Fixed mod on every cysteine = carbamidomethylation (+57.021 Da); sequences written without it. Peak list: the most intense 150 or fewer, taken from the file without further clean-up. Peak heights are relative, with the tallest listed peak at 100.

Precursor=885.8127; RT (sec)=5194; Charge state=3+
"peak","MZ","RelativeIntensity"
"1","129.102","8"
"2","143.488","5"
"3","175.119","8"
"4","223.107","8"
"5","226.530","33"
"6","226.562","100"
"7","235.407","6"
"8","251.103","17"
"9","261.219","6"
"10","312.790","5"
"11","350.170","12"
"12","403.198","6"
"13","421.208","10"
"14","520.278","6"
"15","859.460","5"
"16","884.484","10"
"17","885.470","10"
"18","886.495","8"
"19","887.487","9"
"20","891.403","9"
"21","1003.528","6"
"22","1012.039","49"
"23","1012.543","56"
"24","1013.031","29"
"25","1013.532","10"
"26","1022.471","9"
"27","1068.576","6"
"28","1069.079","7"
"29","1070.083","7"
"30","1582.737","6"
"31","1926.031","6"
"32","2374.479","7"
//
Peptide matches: {"SYVAVLPPDEKEKVVQDIDEILR": "90%"}
Mods: none | Formula: C119H195N29O39 | Bond coverage: 7 of 22 | Protein match: Methyltransferase type 11 domain-containing protein (FOMPIDRAFT_1021214, S8G7U6) | Order not shown by the fragments: S1-Y2, P8-L22
Fragment assignments: 175.119 -> y1; 223.107 -> a2; 251.103 -> b2; 350.170 -> b3; 403.198 -> b4-H2O; 421.208 -> b4; 520.278 -> b5; 1003.528 -> y17-NH3 2+; 1012.039 -> y17 2+; 1012.543 -> y17 2+ iso1; 1068.576 -> y18 2+; 1069.079 -> y18 2+ iso1; 1926.031 -> y16

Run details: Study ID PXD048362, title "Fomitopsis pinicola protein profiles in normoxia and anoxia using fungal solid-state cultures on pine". The sample originates from Fomitopsis pinicola. The digestion used trypsin. Spectrometer: Orbitrap Exploris 480.